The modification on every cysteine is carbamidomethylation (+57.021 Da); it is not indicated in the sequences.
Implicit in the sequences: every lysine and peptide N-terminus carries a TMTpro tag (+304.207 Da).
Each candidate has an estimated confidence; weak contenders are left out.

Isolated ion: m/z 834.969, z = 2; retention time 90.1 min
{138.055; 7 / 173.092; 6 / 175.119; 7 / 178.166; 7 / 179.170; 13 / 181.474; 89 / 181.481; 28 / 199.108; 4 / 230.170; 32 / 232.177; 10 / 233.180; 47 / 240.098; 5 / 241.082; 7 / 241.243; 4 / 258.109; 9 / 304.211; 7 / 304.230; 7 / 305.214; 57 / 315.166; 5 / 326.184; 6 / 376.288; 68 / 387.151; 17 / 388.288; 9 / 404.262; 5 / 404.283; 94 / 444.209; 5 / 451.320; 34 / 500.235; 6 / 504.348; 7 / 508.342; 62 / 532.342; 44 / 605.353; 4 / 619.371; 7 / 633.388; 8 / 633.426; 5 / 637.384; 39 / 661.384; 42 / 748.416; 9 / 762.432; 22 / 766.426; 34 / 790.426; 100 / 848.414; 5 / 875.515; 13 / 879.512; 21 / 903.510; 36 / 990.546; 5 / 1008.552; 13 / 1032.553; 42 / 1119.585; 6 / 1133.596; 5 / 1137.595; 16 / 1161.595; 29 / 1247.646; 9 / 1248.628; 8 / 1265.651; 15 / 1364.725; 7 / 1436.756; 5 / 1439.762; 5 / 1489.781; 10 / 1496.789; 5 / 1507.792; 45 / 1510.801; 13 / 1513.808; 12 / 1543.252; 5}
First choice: VQEEIEEGK, confident
Theoretical neutral mass: 1667.9227 Da | Explained intensity: 67% | Backbone bonds with an ion: 8 of 8 | Observed mass: 1667.923 Da | Residues the ladder does not order: none
Identified fragments: 451.320 is y1; 508.342 is y2; 637.384 is y3; 766.426 is y4; 879.512 is y5; 1008.552 is y6; 1137.595 is y7; 1265.651 is y8; 404.283 is b1; 532.342 is b2; 661.384 is b3; 790.426 is b4; 903.510 is b5; 1032.553 is b6; 1161.595 is b7; 619.371 is y3-18; 748.416 is y4-18; 990.546 is y6-18; 1119.585 is y7-18; 1247.646 is y8-18; 1248.628 is y8-17; 376.288 is a1; 504.348 is a2; 633.388 is a3; 762.432 is a4; 875.515 is a5; 1133.596 is a7; 240.098 is int. QE-18; 258.109 is int. QE; 387.151 is int. QEE; 500.235 is int. QEEI; 305.214 is whole tag

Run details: Organisms in this study: Homo sapiens and Mus musculus. Recorded for this sample: run type: fraction series; material: hippocampus; tmt channels: wild type and Crbn knockout mice (4 each); fraction: 4. Enzyme: trypsin. The fragmentation method was HCD, and the measurements were made on Orbitrap Eclipse.